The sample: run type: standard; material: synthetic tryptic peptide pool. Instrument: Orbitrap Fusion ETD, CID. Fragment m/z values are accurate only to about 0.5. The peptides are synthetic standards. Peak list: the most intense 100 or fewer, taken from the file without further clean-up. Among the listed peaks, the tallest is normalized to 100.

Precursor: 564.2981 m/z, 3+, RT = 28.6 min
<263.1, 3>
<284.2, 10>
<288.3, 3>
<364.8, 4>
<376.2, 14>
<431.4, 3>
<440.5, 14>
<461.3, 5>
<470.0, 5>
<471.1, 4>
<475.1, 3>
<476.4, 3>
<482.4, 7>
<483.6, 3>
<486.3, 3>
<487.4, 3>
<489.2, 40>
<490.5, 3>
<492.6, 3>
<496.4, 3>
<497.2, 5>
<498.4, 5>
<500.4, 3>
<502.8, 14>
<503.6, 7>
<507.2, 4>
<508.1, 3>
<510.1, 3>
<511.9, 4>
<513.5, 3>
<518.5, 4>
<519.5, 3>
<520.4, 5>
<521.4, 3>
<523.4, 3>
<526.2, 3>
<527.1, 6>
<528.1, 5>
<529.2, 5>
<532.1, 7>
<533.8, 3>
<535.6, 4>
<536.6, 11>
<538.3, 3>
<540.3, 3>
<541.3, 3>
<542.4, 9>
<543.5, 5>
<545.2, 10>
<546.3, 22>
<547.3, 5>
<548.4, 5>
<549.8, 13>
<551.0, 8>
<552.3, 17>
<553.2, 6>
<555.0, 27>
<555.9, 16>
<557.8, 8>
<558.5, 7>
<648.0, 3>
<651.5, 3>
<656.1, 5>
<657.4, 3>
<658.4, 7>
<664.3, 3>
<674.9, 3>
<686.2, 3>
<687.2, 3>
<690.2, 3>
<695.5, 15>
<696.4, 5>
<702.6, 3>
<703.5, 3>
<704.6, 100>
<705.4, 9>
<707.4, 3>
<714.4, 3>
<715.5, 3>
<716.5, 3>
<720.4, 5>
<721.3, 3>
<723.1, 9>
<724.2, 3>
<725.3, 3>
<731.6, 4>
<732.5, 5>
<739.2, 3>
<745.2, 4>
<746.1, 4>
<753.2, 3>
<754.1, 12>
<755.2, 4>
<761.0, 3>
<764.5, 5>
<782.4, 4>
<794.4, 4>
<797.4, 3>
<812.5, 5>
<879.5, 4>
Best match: SPVPGLSSSPSGSPLHGK, very strong, 98%
Error: +2.3 ppm; Cleavages seen: 5 of 17; Specificity: one end was not made by the enzyme; Residues the ladder does not order: S1-P2, P4-S8, S11-K18
Marked peaks:
284.2  b3
440.5  y9++
502.8  y16+++
695.5  y15-H2O++ or y7
704.6  y15++
725.3  b8
754.1  y16++
782.4  y8